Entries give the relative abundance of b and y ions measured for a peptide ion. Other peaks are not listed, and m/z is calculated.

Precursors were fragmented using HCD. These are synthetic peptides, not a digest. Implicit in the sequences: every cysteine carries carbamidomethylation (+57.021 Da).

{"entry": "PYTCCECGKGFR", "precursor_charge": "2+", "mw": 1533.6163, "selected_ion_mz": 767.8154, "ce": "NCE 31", "mz_array": [175.119,261.123,322.187,362.171,379.209,564.325,587.234,637.757,719.289,724.356,853.398,1013.429,1156.422,1173.460,1274.507,1437.571], "intensity_array": [200,496,69,208,297,148,249,884,621,330,260,475,147,561,999,212], "ann": ["y1","b2","y2","b3","y3","y5","y9(2+)","y10(2+)","y11(2+)","y6","y7","y8","b9","y9","y10","y11"]}

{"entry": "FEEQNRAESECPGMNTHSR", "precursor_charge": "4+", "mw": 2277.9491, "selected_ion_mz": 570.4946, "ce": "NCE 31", "mz_array": [175.119,200.109,250.632,262.151,277.118,300.477,307.654,373.174,399.210,401.685,402.685,406.161,450.211,500.258,502.725,530.227,582.586,610.763,614.300,625.272,638.264,668.287,690.778,702.785,711.301,745.341,802.362,804.363,816.354,873.376,875.401,899.415,1004.443,1059.446,1091.475,1220.518,1275.521], "intensity_array": [65,49,31,306,404,26,41,43,121,74,20,38,999,250,35,258,50,40,488,68,41,208,39,19,134,213,341,39,40,26,23,933,35,63,23,47,20], "ann": ["y1","y3(2+)","y4(2+)","y2","b2","y8(3+)","y5(2+)","y6(2+)","y3","y7(2+)","b6(2+)","b3","y8(2+)","y4","b8(2+)","y9(2+)","y15(3+)","b10(2+)","y5","y16(3+)","y11(2+)","y17(3+)","b11(2+)","y12(2+)","y18(3+)","y6","y7","b6","y14(2+)","y15(2+)","b7","y8","b8","y9","b9","b10","y11"]}

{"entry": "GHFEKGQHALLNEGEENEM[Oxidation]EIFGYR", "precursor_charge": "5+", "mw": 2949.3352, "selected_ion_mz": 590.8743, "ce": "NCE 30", "mz_array": [175.119,195.088,271.640,307.816,328.182,331.495,338.182,342.156,369.189,395.204,406.884,444.898,461.220,466.221,471.199,487.913,496.738,506.920,542.272,549.934,553.281,587.763,592.948,599.294,609.823,630.962,655.356,666.844,673.977,722.988,722.997,731.365,759.876,784.399,824.397,888.919,921.433,931.434,945.940,992.470,1010.461,1060.477,1105.554,1148.500,1174.520,1218.638], "intensity_array": [94,227,56,3,19,16,46,69,21,423,9,78,31,24,37,57,169,25,999,16,349,8,12,12,220,14,187,214,35,6,6,65,63,149,62,46,11,41,29,12,26,12,13,5,10,11], "ann": ["y1","b2","y4(2+)","b8(3+)","y5(2+)","b9(3+)","y2","b3","b10(3+)","y3","b11(3+)","b12(3+)","b8(2+)","y7(2+)","b4","b13(3+)","b9(2+)","b14(3+)","y4","b15(3+)","b10(2+)","y9(2+)","b16(3+)","b5","b11(2+)","b17(3+)","y5","b12(2+)","b18(3+)","b19(3+)","y18(3+)","b13(2+)","b14(2+)","y6","b15(2+)","b16(2+)","b8","y7","b17(2+)","b9","b18(2+)","y8","b10","b20(2+)","y9","b11"]}

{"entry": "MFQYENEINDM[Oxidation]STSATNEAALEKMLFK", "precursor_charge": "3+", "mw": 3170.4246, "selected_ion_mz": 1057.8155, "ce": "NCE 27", "mz_array": [147.113,279.116,294.181,407.175,407.265,538.306,570.238,666.401,699.281,795.443,827.429,870.945,942.366,944.463,979.565,1001.977,1115.540,1180.061,1237.083,1301.604,1383.136,1552.804], "intensity_array": [276,417,510,999,183,238,183,213,199,260,202,217,211,358,162,417,784,377,430,521,420,258], "ann": ["y1","b2","y2","b3","y3","y4","b4","y5","b5","y6","y15(2+)","y16(2+)","b7","y17(2+)","y8","y18(2+)","y20(2+)","y21(2+)","y22(2+)","y23(2+)","y24(2+)","y14"]}

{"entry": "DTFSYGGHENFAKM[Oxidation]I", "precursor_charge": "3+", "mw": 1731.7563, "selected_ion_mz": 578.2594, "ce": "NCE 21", "mz_array": [132.102,217.082,279.137,364.150,407.232,433.177,451.182,478.269,503.245,531.755,560.266,614.246,625.338,641.798,685.314,739.381,758.848,868.423], "intensity_array": [26,316,44,39,14,35,59,17,9,34,285,8,13,412,910,11,999,7], "ann": ["y1","b2","y2","b3","y3","b8(2+)","b4","y4","y8(2+)","y9(2+)","y10(2+)","b5","y5","y11(2+)","y12(2+)","y6","y13(2+)","y7"]}

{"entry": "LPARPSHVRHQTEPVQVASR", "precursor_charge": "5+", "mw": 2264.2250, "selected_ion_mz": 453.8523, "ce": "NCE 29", "mz_array": [175.119,216.632,262.151,333.188,378.722,432.257,460.925,503.939,536.290,560.315,569.313,611.999,640.360,690.884,755.405,803.932,853.466], "intensity_array": [120,23,105,497,33,560,47,504,999,305,185,31,60,31,301,33,77], "ann": ["y1","y4(2+)","y2","y3","y7(2+)","y4","b12(3+)","b13(3+)","b14(3+)","y5","b15(3+)","b16(3+)","b11(2+)","b12(2+)","b13(2+)","b14(2+)","b15(2+)"]}

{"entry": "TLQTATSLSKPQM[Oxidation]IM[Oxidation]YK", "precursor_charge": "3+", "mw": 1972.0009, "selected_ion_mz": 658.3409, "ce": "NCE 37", "mz_array": [147.113,215.139,310.176,343.198,457.212,570.296,628.846,635.830,679.346,729.870,765.389,815.913,942.442,1070.537,1157.569], "intensity_array": [388,778,511,257,354,276,76,90,154,98,121,178,999,100,300], "ann": ["y1","b2","y2","b3","y3","y4","b12(2+)","y10(2+)","y11(2+)","y12(2+)","y13(2+)","y14(2+)","y7","y8","y9"]}

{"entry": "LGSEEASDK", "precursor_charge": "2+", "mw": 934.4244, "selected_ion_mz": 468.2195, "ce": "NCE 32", "mz_array": [147.113,171.113,258.145,262.140,349.172,420.209,549.251,678.294,765.326,822.348], "intensity_array": [184,225,67,91,210,209,241,118,485,999], "ann": ["y1","b2","b3","y2","y3","y4","y5","y6","y7","y8"]}

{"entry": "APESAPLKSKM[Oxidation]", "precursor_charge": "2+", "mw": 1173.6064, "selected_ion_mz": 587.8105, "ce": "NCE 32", "mz_array": [166.053,169.097,294.148,298.140,360.210,381.180,385.172,456.209,503.766,509.275,552.292,622.359,719.412,790.449,877.481,1006.524], "intensity_array": [300,370,96,172,130,158,185,112,78,85,851,67,999,173,465,267], "ann": ["y1","b2","y2","b3","y6(2+)","y3","b4","b5","y9(2+)","y4","y10(2+)","y5","y6","y7","y8","y9"]}